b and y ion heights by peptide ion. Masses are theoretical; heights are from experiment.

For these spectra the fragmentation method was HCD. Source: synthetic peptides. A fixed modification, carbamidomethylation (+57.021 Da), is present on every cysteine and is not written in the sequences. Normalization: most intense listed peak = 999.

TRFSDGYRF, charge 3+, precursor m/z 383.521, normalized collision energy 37
```text
[322.19, 999] [y2],
[258.16, 946] [b2],
[542.27, 876] [y4],
[166.09, 477] [y1],
[485.25, 380] [y3],
[405.22, 282] [b3],
[657.30, 205] [y5],
[607.28, 188] [b5],
[492.26, 132] [b4],
[664.30, 61] [b6],
[744.33, 46] [y6]
```

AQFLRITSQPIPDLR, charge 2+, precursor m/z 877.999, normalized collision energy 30
```text
[288.20, 999] [y2],
[1467.80, 521] [b13],
[175.12, 97] [y1],
[1255.72, 74] [b11],
[710.42, 56] [y6],
[500.28, 56] [y4],
[1045.58, 53] [b9],
[1026.56, 37] [y9],
[200.10, 35] [b2],
[1139.64, 32] [y10],
[347.17, 30] [b3],
[925.51, 26] [y8],
[616.36, 26] [b5],
[1580.88, 19] [b14],
[838.48, 17] [y7],
[917.52, 12] [b8],
[778.45, 12] [y13²⁺],
[460.26, 7] [b4],
[571.82, 7] [b10²⁺],
[704.92, 7] [y12²⁺],
[523.29, 7] [b9²⁺],
[830.49, 6] [b7],
[729.44, 6] [b6],
[648.38, 5] [y11²⁺],
[1142.63, 5] [b10],
[403.23, 5] [y3]
```

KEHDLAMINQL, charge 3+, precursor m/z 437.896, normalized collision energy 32
```text
[825.39, 999] [b7],
[132.10, 936] [y1],
[413.20, 899] [b7²⁺],
[694.35, 804] [b6],
[347.68, 574] [b6²⁺],
[510.23, 230] [b4],
[938.48, 189] [b8],
[469.74, 166] [b8²⁺],
[312.16, 146] [b5²⁺],
[623.31, 135] [b5],
[255.62, 86] [b4²⁺],
[395.20, 82] [b3],
[526.76, 74] [b9²⁺],
[1052.52, 59] [b9]
```

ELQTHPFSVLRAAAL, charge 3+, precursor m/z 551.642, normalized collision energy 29
```text
[132.10, 999] [y1],
[1044.62, 953] [y10],
[614.40, 820] [y6],
[705.90, 588] [y13²⁺],
[641.87, 495] [y12²⁺],
[800.50, 434] [y8],
[501.31, 343] [y5],
[203.14, 332] [y2],
[713.47, 291] [y7],
[522.81, 273] [y10²⁺],
[591.34, 201] [y11²⁺],
[243.13, 191] [b2],
[761.41, 170] [b14²⁺],
[762.44, 163] [y14²⁺],
[947.57, 128] [y9],
[725.89, 99] [b13²⁺],
[609.30, 43] [b5],
[357.24, 36] [y7²⁺],
[1181.68, 26] [y11],
[371.19, 25] [b3],
[307.70, 21] [y6²⁺]
```

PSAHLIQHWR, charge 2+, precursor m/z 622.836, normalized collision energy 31
```text
[852.48, 999] [y6],
[739.40, 948] [y5],
[495.28, 553] [y7²⁺],
[626.32, 526] [y4],
[574.31, 411] [y9²⁺],
[506.27, 347] [b5],
[989.54, 333] [y7],
[393.19, 311] [b4],
[498.26, 304] [y3],
[175.12, 289] [y1],
[530.79, 281] [y8²⁺],
[361.20, 238] [y2],
[1147.61, 167] [y9],
[747.41, 140] [b7],
[619.36, 128] [b6],
[1060.58, 115] [y8],
[185.09, 52] [b2],
[256.13, 45] [b3]
```

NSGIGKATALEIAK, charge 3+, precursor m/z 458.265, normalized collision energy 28
```text
[586.36, 999] [y12²⁺],
[501.30, 782] [y10²⁺],
[629.87, 547] [y13²⁺],
[460.28, 484] [y4],
[147.11, 436] [y1],
[557.85, 422] [y11²⁺],
[644.40, 417] [y6],
[573.36, 396] [y5],
[816.48, 319] [y8],
[745.45, 222] [y7],
[331.23, 206] [y3],
[218.15, 199] [y2],
[202.08, 155] [b2],
[800.43, 116] [b9],
[287.18, 113] [y5²⁺],
[259.10, 76] [b3],
[372.19, 57] [b4]
```

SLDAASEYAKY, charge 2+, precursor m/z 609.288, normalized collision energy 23
```text
[1017.45, 999] [y9],
[201.12, 424] [b2],
[760.35, 378] [y6],
[831.39, 321] [y7],
[316.15, 306] [b3],
[902.43, 259] [y8],
[310.18, 159] [y2],
[387.19, 134] [b4],
[182.08, 117] [y1],
[458.22, 104] [b5],
[908.40, 98] [b9],
[544.28, 80] [y4],
[673.32, 70] [y5],
[381.21, 63] [y3],
[1036.49, 62] [b10],
[837.36, 48] [b8],
[674.30, 43] [b7],
[509.23, 31] [y9²⁺],
[565.77, 31] [y10²⁺],
[545.26, 28] [b6],
[518.75, 25] [b10²⁺],
[416.20, 7] [y7²⁺],
[1130.54, 6] [y10]
```

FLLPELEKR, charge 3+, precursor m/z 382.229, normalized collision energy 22
```text
[386.22, 999] [y6²⁺],
[442.76, 982] [y7²⁺],
[261.16, 150] [b2],
[499.31, 146] [y8²⁺],
[771.44, 95] [y6],
[674.38, 43] [y5],
[303.21, 41] [y2],
[545.34, 39] [y4],
[432.26, 25] [y3],
[273.17, 20] [y4²⁺],
[175.12, 16] [y1],
[337.70, 15] [y5²⁺],
[374.24, 11] [b3],
[600.34, 3] [b5],
[471.30, 2] [b4],
[152.11, 2] [y2²⁺],
[216.63, 1] [y3²⁺],
[884.52, 1] [y7]
```

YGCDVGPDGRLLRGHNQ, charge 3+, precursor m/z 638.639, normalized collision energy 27
```text
[660.35, 999] [y12²⁺],
[875.92, 611] [y16²⁺],
[767.40, 459] [y14²⁺],
[709.88, 442] [y13²⁺],
[525.80, 357] [y9²⁺],
[847.41, 330] [y15²⁺],
[631.84, 168] [y11²⁺],
[221.09, 154] [b2],
[496.15, 147] [b4],
[381.12, 129] [b3],
[595.22, 59] [b5],
[147.08, 56] [y1],
[827.40, 43] [b15²⁺],
[884.42, 41] [b16²⁺],
[261.12, 27] [y2],
[864.32, 17] [b8],
[583.31, 14] [y10²⁺],
[652.24, 12] [b6],
[455.20, 9] [y4],
[611.30, 8] [y5],
[837.47, 8] [y7],
[1050.59, 6] [y9],
[398.18, 6] [y3],
[724.38, 4] [y6],
[497.29, 3] [y8²⁺]
```

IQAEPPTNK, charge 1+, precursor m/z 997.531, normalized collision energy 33
```text
[556.31, 999] [y5],
[539.28, 97] [b5],
[459.26, 89] [y4],
[242.15, 54] [b2],
[313.19, 40] [b3],
[756.39, 40] [y7],
[442.23, 31] [b4],
[685.35, 22] [y6],
[261.16, 19] [y2],
[362.20, 13] [y3],
[851.43, 11] [b8],
[737.38, 10] [b7],
[636.34, 7] [b6],
[884.45, 6] [y8]
```